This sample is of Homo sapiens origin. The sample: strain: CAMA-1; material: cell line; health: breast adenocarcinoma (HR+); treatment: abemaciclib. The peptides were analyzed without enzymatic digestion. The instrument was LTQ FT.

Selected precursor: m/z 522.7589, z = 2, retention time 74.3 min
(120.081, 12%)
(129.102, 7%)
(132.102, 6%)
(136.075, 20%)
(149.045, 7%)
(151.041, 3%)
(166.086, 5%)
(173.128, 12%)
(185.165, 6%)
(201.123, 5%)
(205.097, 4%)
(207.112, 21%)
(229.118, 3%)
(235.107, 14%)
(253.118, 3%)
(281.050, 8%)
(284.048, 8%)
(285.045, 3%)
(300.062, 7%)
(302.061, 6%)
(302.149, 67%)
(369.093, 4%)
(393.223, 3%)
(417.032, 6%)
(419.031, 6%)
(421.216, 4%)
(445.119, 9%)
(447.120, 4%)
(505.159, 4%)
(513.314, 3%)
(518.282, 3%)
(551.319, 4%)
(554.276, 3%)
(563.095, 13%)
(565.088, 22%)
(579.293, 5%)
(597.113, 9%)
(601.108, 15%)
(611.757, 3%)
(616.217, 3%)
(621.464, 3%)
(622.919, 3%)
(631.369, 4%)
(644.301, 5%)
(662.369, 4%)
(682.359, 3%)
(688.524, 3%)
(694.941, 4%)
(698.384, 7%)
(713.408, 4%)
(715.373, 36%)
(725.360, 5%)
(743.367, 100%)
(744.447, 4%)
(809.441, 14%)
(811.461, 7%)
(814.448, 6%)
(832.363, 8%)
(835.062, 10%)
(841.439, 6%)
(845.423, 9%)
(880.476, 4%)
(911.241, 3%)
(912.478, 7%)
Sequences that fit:
- DDTVRGVPW (0.99)
Chemical formula: C46H69N13O15 | Calculated mass: 1043.5036 Da | Error: -0.3 ppm | Intensity explained: 37% | Cleavages seen: 5 of 8 | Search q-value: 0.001 | Neutral mass: 1043.503 Da
Assigned peaks: 205.097 = y(1); 302.149 = y(2); 713.408 = y(6); 814.448 = y(7); 644.301 = b(6); 743.367 = b(7); 725.360 = b(7)-H2O; 715.373 = a(7)